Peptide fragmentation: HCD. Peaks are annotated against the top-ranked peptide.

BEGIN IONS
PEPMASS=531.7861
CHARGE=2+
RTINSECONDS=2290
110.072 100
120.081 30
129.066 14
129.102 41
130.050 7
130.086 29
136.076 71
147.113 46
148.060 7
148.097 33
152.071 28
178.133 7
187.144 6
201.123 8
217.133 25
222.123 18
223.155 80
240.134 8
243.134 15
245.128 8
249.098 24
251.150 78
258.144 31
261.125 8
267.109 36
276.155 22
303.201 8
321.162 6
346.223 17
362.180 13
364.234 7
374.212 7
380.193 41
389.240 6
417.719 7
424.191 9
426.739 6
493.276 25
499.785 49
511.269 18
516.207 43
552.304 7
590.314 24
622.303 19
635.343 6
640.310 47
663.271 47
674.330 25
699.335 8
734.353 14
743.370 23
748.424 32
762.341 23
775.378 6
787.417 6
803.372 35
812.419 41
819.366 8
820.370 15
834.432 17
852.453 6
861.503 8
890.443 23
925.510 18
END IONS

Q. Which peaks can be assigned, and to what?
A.
147.113 → y1 +K
276.155 → y2 +E
389.240 → y3 +L
552.304 → y4 +Y
699.335 → y5 +M(ox)
812.419 → y6 +L
925.510 → y7 +L
251.150 → b2 +HL
364.234 → b3 +L
511.269 → b4 +M(ox)
674.330 → b5 +Y
787.417 → b6 +L
129.102 → y1-H2O
130.086 → y1-NH3
258.144 → y2-H2O
635.343 → y5-CH4SO
748.424 → y6-CH4SO
861.503 → y7-CH4SO
346.223 → b3-H2O
223.155 → a2
499.785 → precursor-CH4SO++
243.134 → internal-LE
261.125 → internal-LM(ox)
374.212 → internal-LLM(ox)
424.191 → internal-LM(ox)Y
110.072 → Imm-H
136.076 → Imm-Y

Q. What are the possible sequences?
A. HLLM(ox)YLEK
Probability correct: 99%

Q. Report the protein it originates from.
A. Tropomodulin-2 (TMOD2, Q9NZR1), residues 68 to 75.

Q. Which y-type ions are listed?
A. y1, y2, y3, y4, y5, y6 and y7.

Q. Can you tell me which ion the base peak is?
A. Peak at m/z 110.072, assigned Imm-H: the immonium ion of histidine.